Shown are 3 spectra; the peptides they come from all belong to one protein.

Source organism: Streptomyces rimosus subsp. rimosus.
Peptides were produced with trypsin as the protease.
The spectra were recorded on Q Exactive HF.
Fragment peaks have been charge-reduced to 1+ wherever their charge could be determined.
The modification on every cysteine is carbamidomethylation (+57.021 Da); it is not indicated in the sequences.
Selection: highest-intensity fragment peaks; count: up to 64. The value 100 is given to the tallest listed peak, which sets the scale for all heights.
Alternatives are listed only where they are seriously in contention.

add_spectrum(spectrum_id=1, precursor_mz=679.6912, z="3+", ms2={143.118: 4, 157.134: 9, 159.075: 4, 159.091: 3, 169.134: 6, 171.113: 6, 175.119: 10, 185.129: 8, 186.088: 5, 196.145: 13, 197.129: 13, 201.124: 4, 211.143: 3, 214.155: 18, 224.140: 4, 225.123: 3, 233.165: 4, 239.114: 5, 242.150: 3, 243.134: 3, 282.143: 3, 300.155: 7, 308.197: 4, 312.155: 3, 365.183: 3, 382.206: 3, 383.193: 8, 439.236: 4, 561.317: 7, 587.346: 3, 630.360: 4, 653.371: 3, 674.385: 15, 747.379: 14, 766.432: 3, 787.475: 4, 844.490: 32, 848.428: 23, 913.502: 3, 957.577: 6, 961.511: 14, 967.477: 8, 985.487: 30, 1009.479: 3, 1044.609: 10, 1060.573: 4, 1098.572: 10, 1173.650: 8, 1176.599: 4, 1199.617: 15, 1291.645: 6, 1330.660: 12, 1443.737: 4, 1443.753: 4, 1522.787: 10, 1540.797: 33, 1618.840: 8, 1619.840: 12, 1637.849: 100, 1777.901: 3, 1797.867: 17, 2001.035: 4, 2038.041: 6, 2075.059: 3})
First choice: QIGTPPLMTLHTGEWSIR (99%)
Fragment ions:
  175.119 y1
  561.317 y4
  747.379 y6
  848.428 y7
  985.487 y8
  1098.572 y9
  1199.617 y10
  1330.660 y11
  1443.737 y12
  1540.797 y13
  1637.849 y14
  242.150 b2
  967.477 y8-H2O
  1522.787 y13-H2O
  1619.840 y14-H2O
  1777.901 y16-H2O
  224.140 b2-H2O
  225.123 b2-NH3
  282.143 b3-NH3
  382.206 b4-H2O
  383.193 b4-NH3
  214.155 a2
  143.118 int(IG-CO)
  159.075 int(GT)
  171.113 int(IG)
  201.124 int(SI)
  211.143 int(PL)
  239.114 int(HT)
  308.197 int(PPL)
  439.236 int(PPLM)
  653.371 int(PPLMTL)
  159.091 W immonium

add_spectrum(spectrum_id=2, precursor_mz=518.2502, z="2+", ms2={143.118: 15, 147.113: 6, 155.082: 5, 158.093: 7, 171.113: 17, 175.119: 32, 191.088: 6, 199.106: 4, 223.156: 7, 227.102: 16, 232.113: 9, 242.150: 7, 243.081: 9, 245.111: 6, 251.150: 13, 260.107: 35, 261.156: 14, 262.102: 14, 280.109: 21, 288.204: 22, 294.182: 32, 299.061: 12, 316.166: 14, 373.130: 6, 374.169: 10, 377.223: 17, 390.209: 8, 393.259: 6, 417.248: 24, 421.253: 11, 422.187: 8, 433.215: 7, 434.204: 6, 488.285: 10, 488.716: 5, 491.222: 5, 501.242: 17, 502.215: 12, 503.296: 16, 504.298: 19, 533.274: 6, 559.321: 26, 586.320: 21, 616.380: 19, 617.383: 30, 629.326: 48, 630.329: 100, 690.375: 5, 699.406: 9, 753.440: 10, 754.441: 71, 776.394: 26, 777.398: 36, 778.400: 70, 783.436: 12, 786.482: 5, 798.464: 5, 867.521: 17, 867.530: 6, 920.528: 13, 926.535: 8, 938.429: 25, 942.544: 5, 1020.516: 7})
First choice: VCFPDELR (99%)
Fragment ions:
  175.119 y1
  288.204 y2
  417.248 y3
  629.326 y5
  776.394 y6
  260.107 b2
  158.093 y1-NH3
  232.113 a2

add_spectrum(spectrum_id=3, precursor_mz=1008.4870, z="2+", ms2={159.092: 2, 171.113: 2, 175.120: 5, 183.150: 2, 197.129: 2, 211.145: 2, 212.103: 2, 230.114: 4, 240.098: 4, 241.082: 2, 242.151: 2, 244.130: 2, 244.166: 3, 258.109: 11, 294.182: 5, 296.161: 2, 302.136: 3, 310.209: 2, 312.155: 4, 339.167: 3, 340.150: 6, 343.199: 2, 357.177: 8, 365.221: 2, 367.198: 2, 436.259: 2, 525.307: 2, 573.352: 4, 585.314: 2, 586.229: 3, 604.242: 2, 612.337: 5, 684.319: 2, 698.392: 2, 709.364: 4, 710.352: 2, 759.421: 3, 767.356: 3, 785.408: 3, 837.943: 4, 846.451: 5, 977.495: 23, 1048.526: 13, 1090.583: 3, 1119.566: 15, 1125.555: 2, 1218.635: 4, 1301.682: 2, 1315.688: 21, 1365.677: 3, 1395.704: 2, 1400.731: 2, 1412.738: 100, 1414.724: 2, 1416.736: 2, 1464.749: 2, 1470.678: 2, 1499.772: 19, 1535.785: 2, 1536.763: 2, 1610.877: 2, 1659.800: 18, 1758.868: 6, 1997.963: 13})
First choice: QEVCSPPVAAMSGEWVLR (99%)
Fragment ions:
  175.120 y1
  573.352 y4
  759.421 y6
  846.451 y7
  977.495 y8
  1048.526 y9
  1119.566 y10
  1218.635 y11
  1315.688 y12
  1412.738 y13
  1499.772 y14
  1659.800 y15
  1758.868 y16
  258.109 b2
  357.177 b3
  604.242 b5
  1395.704 y13-NH3
  240.098 b2-H2O
  241.082 b2-NH3
  339.167 b3-H2O
  340.150 b3-NH3
  586.229 b5-H2O
  230.114 a2
  171.113 int(VA)
  197.129 int(PV)
  242.151 int(VAA)
  294.182 int(PPV)
  365.221 int(PPVA)
  436.259 int(PPVAA)
  159.092 W immonium

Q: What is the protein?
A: Polyketide cyclase (SRIMR7_02440, A0ABY3YTB5).

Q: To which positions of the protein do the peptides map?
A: QEVCSPPVAAMSGEWVLR (84-101), VCFPDELR (225-232), QIGTPPLMTLHTGEWSIR (237-254).

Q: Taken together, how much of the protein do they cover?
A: In residues: 44 of 317, or 14%.